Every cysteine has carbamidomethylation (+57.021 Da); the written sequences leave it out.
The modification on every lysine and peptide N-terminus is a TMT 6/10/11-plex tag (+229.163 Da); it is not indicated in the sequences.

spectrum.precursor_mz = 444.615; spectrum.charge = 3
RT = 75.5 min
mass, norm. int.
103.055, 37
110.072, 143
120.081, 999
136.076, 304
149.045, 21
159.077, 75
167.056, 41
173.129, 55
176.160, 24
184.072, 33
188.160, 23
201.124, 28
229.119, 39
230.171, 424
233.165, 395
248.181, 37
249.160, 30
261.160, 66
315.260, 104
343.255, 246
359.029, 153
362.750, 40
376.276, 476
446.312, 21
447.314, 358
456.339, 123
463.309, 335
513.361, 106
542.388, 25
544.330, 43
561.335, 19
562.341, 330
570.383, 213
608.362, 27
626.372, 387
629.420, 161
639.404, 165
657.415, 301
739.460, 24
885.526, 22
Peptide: IIGGSLDAK (confident, 99%)
Modifications: only the fixed ones | Precursor neutral mass: 1330.823 Da | Residues whose order the peaks leave open: none
Peak labels: 230.171 tag ion, 315.260 a_1, 343.255 b_1, 376.276 y_1, 447.314 y_2, 456.339 b_2, 513.361 b_3, 542.388 a_4, 544.330 y_3-H2O, 562.341 y_3, 570.383 b_4, 629.420 a_5, 639.404 b_5-H2O, 657.415 b_5, 885.526 b_7

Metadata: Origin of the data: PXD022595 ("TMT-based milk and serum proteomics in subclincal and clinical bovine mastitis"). In terms of species, the sample is from Bos taurus. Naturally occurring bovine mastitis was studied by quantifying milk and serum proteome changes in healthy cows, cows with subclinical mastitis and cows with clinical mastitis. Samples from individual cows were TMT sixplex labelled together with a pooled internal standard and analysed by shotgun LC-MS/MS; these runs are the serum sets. Recorded for this sample: material: serum. The proteins had been digested by trypsin. The spectra were recorded on Q Exactive.